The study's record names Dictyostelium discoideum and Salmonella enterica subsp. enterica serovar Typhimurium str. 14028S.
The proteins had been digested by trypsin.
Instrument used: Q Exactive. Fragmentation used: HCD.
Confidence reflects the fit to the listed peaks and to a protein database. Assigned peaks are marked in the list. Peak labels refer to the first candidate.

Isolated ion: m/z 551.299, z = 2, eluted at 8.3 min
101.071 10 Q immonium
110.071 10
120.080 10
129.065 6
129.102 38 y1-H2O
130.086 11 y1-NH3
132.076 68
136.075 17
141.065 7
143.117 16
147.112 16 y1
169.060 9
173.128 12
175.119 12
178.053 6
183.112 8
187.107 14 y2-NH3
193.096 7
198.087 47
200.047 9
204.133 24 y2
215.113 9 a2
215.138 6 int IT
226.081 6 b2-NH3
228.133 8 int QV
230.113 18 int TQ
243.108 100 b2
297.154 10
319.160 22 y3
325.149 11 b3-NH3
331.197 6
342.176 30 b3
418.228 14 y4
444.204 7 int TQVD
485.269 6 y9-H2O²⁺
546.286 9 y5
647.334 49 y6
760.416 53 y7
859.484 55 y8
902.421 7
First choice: [Carbamidomethyl]-GQVITQVDGK
Est. probability: 65%
Measured neutral mass: 1100.583 Da